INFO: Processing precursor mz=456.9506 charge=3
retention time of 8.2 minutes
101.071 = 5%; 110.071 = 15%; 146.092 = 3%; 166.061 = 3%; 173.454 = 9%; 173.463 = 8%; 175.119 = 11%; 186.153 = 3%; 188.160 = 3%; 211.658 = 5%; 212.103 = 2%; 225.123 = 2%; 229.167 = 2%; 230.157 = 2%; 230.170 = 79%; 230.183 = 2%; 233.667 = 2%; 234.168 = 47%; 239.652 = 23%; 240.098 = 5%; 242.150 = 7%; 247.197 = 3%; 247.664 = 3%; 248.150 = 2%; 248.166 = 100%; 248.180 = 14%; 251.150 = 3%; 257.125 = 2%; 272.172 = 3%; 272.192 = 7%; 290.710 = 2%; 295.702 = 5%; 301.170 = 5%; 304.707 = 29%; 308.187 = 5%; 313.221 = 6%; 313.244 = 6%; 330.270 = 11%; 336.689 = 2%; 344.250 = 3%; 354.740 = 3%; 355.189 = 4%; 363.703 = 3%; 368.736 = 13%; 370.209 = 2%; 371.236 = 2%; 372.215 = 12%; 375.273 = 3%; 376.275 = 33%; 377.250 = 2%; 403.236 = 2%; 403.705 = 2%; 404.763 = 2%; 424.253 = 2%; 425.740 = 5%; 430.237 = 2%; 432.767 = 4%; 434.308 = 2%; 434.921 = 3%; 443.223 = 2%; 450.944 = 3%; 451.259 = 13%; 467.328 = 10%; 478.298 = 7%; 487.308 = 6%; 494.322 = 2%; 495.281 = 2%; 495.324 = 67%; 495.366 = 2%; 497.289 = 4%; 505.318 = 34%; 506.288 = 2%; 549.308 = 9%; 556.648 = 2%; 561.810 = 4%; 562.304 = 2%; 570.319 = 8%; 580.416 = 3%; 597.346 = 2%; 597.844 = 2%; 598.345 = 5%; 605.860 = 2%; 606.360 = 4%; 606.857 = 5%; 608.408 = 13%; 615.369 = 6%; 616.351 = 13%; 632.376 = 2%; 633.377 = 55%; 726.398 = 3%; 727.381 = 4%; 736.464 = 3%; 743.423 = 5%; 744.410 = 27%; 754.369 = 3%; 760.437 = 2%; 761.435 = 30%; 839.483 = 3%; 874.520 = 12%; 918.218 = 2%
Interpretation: K(tmt)HLQQEK(tmt) (likely, 80%); else (tmt)-KHLQQEK(tmt) (unlikely, 10%)
Same sequence; the site is what is uncertain.
Protein match: Outer dense fiber protein 2 (ODF2, Q5BJF6) | Measured neutral mass: 1367.830 Da
What each peak is (best match): Imm-Q 101.071, Imm-H 110.071, whole tag 230.170, b2-NH3^2 239.652, internal LQ 242.150, b2^2 248.166, internal HL 251.150, internal QQ 257.125, b3-H2O^2 295.702, b3^2 304.707, y3-H2O^2 308.187, a1 330.270, b4^2 368.736, internal LQQ 370.209, y4-H2O^2 372.215, y1 376.275, b5-NH3^2 424.253, b5^2 432.767, precursor-H2O^3 450.944, a2 467.328, b2-NH3 478.298, y2-H2O 487.308, b2 495.324, b6^2 497.289, y2 505.318, y6^2 506.288, a3 580.416, b3 608.408, y3-H2O 615.369, y3-NH3 616.351, y3 633.377, b4 736.464, y4-H2O 743.423, y4-NH3 744.410, y4 761.435, y5 874.520

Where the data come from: The sample was taken from Homo sapiens. Peptides were produced with trypsin as the protease. Tandem mass spectra were obtained on Orbitrap Fusion by means of HCD fragmentation.